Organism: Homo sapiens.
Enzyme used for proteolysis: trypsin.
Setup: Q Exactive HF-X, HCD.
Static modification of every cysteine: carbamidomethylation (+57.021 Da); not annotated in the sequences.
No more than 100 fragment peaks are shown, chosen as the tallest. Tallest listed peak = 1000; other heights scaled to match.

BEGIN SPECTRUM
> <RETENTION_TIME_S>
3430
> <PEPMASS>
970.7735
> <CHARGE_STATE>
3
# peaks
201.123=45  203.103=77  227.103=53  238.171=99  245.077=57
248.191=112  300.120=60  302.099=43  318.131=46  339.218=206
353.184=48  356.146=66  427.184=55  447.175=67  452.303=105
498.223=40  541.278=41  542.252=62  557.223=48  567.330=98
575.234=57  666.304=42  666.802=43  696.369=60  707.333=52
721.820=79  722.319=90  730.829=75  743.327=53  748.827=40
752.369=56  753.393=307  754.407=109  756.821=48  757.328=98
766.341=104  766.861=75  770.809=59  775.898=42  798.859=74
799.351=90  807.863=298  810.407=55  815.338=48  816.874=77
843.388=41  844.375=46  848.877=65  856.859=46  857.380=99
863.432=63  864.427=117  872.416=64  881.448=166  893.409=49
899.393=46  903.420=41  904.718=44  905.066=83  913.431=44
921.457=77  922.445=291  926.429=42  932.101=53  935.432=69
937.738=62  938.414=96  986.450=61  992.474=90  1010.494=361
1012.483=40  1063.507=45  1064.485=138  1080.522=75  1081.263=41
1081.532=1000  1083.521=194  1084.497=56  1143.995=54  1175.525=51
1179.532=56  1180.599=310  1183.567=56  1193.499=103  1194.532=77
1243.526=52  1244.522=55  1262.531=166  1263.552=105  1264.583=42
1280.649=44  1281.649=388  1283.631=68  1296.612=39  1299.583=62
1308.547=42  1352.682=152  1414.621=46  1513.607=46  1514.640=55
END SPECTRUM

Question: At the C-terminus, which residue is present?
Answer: That is lysine (K).

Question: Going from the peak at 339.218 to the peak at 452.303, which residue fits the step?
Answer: The match is leucine or isoleucine (L/I): gap 113.085, residue mass 113.084.

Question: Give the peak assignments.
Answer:
1081.532 y10
1281.649 y12
1010.494 y9
1180.599 y11
753.393 y7
339.218 y3
1262.531 b12-98
881.448 y8
1352.682 y13
1064.485 b10
864.427 y8-17
452.303 y4
766.341 b15-98^2
238.171 y2
567.330 y5
992.474 y9-18
816.874 b16-98^2
203.103 b2
730.829 b14-98^2
935.432 b9
447.175 b4
863.432 y8-18
696.369 y6
300.120 b3-18
770.809 b14-18^2
575.234 b6
245.077 internal-DE
1183.567 y23-98^2
810.407 y16-98^2
1175.525 b11-18
557.223 b6-18
815.338 b15^2
856.859 b16-18^2
318.131 b3
201.123 internal-TV
1063.507 y10-18
302.099 internal-DEG
775.898 y15^2
541.278 y10^2

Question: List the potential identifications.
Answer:
1. TTDEGAK(+4)NNEES(ph)PTATVAEQGEDITSK(+4) [99%]

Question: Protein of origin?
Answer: Peptidyl-prolyl cis-trans isomerase FKBP5 (FKBP5, Q13451), residues 2 to 28.

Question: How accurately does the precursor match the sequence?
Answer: The m/z calculates to 970.7707, so the error is +2.9 ppm.

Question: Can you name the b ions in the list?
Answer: b2, b3, b4, b6, b9, b10 and b15.

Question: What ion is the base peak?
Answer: m/z 1081.532 is assigned as y10, that is, the last 10 residues (AEQGEDITSK), charge 1+.